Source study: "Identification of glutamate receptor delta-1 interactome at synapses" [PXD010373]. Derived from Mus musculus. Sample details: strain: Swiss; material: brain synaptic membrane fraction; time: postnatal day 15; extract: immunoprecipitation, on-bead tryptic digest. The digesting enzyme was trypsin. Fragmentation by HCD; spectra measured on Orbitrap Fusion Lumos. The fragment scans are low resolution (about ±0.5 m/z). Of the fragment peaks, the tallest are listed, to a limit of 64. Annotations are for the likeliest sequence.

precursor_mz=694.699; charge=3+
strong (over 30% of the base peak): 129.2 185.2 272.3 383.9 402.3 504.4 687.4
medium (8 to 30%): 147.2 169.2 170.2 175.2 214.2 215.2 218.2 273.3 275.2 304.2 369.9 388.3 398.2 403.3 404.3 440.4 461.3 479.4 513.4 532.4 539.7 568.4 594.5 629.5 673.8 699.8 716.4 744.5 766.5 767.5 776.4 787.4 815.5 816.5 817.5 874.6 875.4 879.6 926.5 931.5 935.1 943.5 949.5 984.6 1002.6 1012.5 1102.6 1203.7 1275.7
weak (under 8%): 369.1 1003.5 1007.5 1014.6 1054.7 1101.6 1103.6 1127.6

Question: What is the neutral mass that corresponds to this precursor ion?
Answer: Neutral mass = 3 × (m/z − 1.00728) = 2081.075 Da.

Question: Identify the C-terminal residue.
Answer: Lysine [K].

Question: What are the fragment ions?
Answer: y1 +K = 147.2; y4 +PGT = 402.3; y7 +TLQ = 744.5; y8 +A = 815.5; y9 +Q = 943.5; y10 +A = 1014.6; y11 +S = 1101.6; y13 +SS = 1275.7; y14^2+ +V = 687.4; y19^2+ = 935.1; b2 +VN = 214.2; y1-H2O = 129.2; y13-H2O^2+ = 629.5; y4 isotope = 403.3

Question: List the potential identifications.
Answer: {"VNPATQPVSSSAQATLQPGTK": "high"}

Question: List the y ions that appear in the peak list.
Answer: y1, y4, y7, y8, y9, y10, y11, y13, y14 and y19.

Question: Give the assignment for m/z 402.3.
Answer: At m/z 402.3: y4, corresponding to the last 4 residues (PGTK), charge 1+.

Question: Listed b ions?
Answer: b2.

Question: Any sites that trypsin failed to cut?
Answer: None.